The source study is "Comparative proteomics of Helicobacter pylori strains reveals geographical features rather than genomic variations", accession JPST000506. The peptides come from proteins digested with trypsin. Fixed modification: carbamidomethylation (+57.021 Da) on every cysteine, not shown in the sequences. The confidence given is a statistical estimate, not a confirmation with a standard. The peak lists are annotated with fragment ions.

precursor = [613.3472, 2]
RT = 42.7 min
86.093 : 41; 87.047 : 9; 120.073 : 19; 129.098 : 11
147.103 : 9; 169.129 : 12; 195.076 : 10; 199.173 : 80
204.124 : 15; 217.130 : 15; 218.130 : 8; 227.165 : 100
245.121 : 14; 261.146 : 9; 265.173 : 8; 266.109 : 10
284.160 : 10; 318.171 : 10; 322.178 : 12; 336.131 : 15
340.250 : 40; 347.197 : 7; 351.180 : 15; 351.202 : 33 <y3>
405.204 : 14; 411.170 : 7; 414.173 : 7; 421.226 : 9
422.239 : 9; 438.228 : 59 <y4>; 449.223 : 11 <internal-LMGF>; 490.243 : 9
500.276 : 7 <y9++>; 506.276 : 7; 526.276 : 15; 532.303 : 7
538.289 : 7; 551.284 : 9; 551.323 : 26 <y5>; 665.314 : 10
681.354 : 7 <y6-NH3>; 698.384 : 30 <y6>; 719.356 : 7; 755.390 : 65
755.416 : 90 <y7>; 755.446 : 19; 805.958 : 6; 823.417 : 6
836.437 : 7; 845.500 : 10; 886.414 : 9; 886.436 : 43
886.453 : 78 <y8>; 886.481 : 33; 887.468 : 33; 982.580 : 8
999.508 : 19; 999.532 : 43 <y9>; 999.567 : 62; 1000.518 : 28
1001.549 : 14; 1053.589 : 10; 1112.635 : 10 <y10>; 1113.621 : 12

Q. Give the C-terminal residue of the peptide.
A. Residue: lysine (K).

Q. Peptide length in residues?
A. Its length is 11 residues.

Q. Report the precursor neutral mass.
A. Mass (neutral) 1224.680 Da, computed as (m/z − 1.00728) × 2.

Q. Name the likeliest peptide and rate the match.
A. LLLMGFLSFGK
Confidence: 99%

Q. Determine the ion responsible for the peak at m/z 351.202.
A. What appears at m/z 351.202 is y3, namely the last 3 residues (FGK), charge 1+.

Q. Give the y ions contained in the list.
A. y3, y4, y5, y6, y7, y8, y9 and y10.

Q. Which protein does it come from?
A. L-glutamate gamma-semialdehyde dehydrogenase (F7218_02085, A0A7K1NZN3, Helicobacter pylori), residues 86 to 96 (not unique: other genes encoding it, 17).

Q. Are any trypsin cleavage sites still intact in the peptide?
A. None were missed.